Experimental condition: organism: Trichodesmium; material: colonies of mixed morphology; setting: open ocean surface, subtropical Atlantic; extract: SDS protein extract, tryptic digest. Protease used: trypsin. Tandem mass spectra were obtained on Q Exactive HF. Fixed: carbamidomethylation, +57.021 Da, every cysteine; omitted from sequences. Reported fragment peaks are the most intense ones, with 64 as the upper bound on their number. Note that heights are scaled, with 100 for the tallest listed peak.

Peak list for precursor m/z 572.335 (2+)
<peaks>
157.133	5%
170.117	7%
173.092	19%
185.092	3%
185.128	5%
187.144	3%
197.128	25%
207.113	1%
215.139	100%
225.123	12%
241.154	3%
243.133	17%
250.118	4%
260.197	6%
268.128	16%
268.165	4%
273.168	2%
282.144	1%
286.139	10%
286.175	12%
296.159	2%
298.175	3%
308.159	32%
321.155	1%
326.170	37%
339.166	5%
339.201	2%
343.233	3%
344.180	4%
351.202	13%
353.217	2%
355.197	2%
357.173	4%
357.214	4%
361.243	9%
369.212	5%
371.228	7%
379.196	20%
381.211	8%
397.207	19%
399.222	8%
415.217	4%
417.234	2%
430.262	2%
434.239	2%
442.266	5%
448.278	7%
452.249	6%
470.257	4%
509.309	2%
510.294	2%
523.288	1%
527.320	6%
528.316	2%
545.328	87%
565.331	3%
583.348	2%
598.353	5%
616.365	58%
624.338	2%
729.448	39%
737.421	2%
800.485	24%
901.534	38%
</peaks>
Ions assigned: 260.197 y2 +IK, 361.243 y3 +T, 448.278 y4 +S, 545.328 y5 +P, 273.168 y5 2+, 616.365 y6 +A, 729.448 y7 +L, 800.485 y8 +A, 901.534 y9 +T, 243.133 b2 +EI, 344.180 b3 +T, 415.217 b4 +A, 343.233 y3-H2O, 430.262 y4-H2O, 527.320 y5-H2O, 598.353 y6-H2O, 442.266 y9-H2O 2+, 225.123 b2-H2O, 326.170 b3-H2O, 397.207 b4-H2O, 510.294 b5-H2O, 215.139 a2, 157.133 int. AL-CO, 173.092 int. TA, 185.092 int. PS, 185.128 int. AL, 268.128 int. PST-H2O, 268.165 int. ITA-H2O, 286.139 int. PST, 286.175 int. ITA, 353.217 int. ALAP, 357.173 int. APST, 357.214 int. TALA, 369.212 int. LAPS, 399.222 int. PSTI
Candidate: EITALAPSTIK (0.50) or EITALAPSTLK (0.50)
I/L variants: identical fragment masses.
Precursor neutral mass: 1142.655 Da